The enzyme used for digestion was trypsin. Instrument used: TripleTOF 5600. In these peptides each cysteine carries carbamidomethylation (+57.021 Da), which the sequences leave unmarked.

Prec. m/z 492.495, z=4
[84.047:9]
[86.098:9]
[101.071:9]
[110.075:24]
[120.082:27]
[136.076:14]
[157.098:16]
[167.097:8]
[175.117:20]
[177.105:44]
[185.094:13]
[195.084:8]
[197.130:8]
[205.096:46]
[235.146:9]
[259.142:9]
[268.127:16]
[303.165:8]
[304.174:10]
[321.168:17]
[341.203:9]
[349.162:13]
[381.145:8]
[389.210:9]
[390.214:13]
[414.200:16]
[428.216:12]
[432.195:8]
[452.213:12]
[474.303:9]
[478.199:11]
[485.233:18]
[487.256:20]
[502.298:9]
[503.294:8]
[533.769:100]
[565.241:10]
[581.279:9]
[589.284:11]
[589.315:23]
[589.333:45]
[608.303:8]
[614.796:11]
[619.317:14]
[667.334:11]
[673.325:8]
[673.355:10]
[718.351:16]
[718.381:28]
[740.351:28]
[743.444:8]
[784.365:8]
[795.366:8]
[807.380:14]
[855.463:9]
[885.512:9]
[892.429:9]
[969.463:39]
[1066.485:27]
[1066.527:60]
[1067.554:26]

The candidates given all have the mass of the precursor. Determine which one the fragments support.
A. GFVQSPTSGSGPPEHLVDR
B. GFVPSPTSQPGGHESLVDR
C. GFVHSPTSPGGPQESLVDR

Best fit: B
Matched b and y ion counts: 4 for A, 12 for B and 6 for C.

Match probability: 0.99
Interpreted peaks: 175.117 is y1; 389.210 is y3; 502.298 is y4; 589.333 is y5; 718.381 is y6; 428.216 is y7++; 969.463 is y9; 485.233 is y9++; 1066.527 is y10; 533.769 is y10++; 740.351 is y14++; 205.096 is b2; 589.284 is y11-NH3++; 177.105 is a2; 349.162 is internal PGGH; 478.199 is internal PGGHE; 86.098 is immonium L/I; 101.071 is immonium Q; 120.082 is immonium F